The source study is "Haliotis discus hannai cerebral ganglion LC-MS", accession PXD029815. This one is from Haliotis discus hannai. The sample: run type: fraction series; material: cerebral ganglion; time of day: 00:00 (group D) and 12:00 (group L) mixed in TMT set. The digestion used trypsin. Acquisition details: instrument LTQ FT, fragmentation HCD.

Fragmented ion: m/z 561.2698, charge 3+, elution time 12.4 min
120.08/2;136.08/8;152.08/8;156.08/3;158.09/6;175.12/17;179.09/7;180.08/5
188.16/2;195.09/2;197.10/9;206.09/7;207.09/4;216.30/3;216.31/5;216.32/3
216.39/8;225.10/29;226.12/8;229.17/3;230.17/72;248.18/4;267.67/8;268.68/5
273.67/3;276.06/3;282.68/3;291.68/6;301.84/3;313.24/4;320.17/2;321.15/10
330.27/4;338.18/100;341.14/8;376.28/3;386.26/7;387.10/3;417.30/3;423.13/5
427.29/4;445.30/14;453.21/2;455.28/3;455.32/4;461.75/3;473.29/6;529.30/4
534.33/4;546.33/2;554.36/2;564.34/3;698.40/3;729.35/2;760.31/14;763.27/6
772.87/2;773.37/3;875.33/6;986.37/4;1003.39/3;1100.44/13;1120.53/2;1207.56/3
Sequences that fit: {"HSK(tmt)PQDC(cam)FDYR": "99%"}
Modifications: a TMT 6/10/11-plex tag on K3 and carbamidomethylation on C7 | Molecular formula: C70[13C]4H109N20[15N]O22S | Theoretical neutral mass: 1680.7881 Da | Matched intensity: 75% | Backbone bonds with an ion: 9 of 10 | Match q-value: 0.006 | Protein: Hemocyanin type 1 (A0A7R6RYX0) | Protein positions: 1524-1534 | Order taken from the database: C7-F8
Interpreted peaks: y2 338.18; whole tag 230.17; b2 225.10; y1 175.12; y5 760.31; int. SK(tmt) 445.30; y8 1100.44; y2-NH3 321.15; a2 197.10; int. PQD 341.14; Imm-Y 136.08; int. PQ 226.12; y6 875.33; b3++ 291.68; int. PQDC(cam)FD 763.27; y1-NH3 158.09; int. DC(cam)F 423.13; int. SK(tmt)-H2O 427.29; b2-H2O 207.09; int. K(tmt)P 455.32; y7-NH3 986.37; y7 1003.39; int. SK(tmt)-CO 417.30; int. DC(cam) 276.06; b6++ 461.75; b3-H2O 564.34; int. K(tmt)PQD 698.40; b3-H2O++ 282.68; y10++ isotope 773.37; y9++ 729.35; Imm-F 120.08; y10++ 772.87; y2-H2O 320.17; a3 554.36; y3 453.21